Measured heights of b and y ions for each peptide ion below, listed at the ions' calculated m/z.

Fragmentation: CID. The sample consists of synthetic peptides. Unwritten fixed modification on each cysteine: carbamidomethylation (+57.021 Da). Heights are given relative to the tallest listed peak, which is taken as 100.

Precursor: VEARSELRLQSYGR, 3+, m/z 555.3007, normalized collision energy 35
175.119[1] y1
198.106[1] y3++
229.118[2] b2
232.140[1] y2
241.622[1] y4++
272.148[1] b5++
300.155[1] b3
305.651[1] y5++
336.669[1] b6++
362.193[1] y6++
393.211[1] b7++
395.204[2] y3
440.243[1] y7++
456.257[2] b4
471.262[4] b8++
482.236[9] y4
496.785[100] y8++
527.804[3] b9++
561.307[1] y9++
591.833[1] b10++
604.823[9] y10++
610.294[5] y5
635.349[2] b11++
672.331[43] b6
716.881[6] b12++
718.392[2] y12++
723.378[10] y6
745.392[12] b13++
785.415[1] b7
879.480[1] y7
941.516[1] b8
992.564[1] y8
1054.600[1] b9
1269.691[1] b11

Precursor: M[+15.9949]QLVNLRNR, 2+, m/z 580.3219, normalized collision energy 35
175.119[23] y1
276.101[27] b2
289.162[21] y2
336.699[8] y5++
386.233[4] y6++
389.185[30] b3
436.245[10] b7++
442.775[21] y7++
445.263[7] y3
488.254[20] b4
493.266[9] b8++
506.804[22] y8++
558.347[100] y4
602.297[1] b5
672.390[23] y5
715.381[8] b6
771.458[8] y6
871.482[20] b7
884.542[15] y7
985.525[30] b8
1012.601[19] y8

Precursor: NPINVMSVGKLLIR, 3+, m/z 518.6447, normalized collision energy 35
175.119[2] y1
201.147[2] y3++
212.103[4] b2
288.203[7] y2
321.737[2] y5++
325.187[11] b3
350.247[8] y6++
399.782[4] y7++
401.287[9] y3
439.230[3] b4
443.298[20] y8++
508.818[50] y9++
514.371[10] y4
520.781[1] b10++
538.298[2] b5
558.352[21] y10++
577.324[2] b11++
615.374[100] y11++
633.866[1] b12++
642.466[3] y5
669.339[2] b6
671.916[51] y12++
690.408[1] b13++
699.488[4] y6
720.442[11] y13++
756.371[1] b7
798.556[1] y7
855.439[1] b8
885.588[1] y8
912.461[1] b9
1016.628[1] y9
1040.556[1] b10
1153.640[1] b11
1266.724[1] b12

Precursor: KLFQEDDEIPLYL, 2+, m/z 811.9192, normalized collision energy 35
242.186[1] b2
295.165[10] y2
381.195[1] b6++
389.255[1] b3
408.249[1] y3
503.230[1] b8++
505.302[57] y4
517.313[1] b4
559.772[1] b9++
608.298[4] b10++
618.386[3] y5
646.356[1] b5
664.840[5] b11++
746.372[54] b12++
747.429[5] y6
761.383[1] b6
862.456[1] y7
876.410[1] b7
977.483[1] y8
1005.452[3] b8
1106.525[1] y9
1118.536[100] b9
1215.589[1] b10
1234.584[1] y10
1328.673[14] b11
1381.652[1] y11
1491.737[1] b12
1494.736[1] y12

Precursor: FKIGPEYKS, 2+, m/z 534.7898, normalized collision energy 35
234.145[3] y2
276.171[50] b2
389.255[34] b3
397.208[21] y3
418.221[1] b7++
446.276[12] b4
461.256[10] y8++
482.269[25] b8++
526.251[26] y4
543.329[1] b5
623.304[11] y5
672.372[22] b6
680.325[55] y6
793.409[100] y7
835.435[21] b7
921.504[1] y8
963.530[2] b8

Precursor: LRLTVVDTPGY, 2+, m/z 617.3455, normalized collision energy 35
182.081[1] y1
239.103[2] y2
270.192[1] b2
292.200[1] b5++
336.155[79] y3
383.277[1] b3
399.248[1] b7++
437.203[14] y4
449.771[1] b8++
484.324[3] b4
498.298[5] b9++
526.809[12] b10++
552.230[7] y5
583.393[21] b5
651.298[13] y6
682.461[26] b6
750.367[2] y7
797.488[17] b7
851.415[1] y8
898.536[100] b8
964.499[2] y9
995.588[1] b9
1052.610[4] b10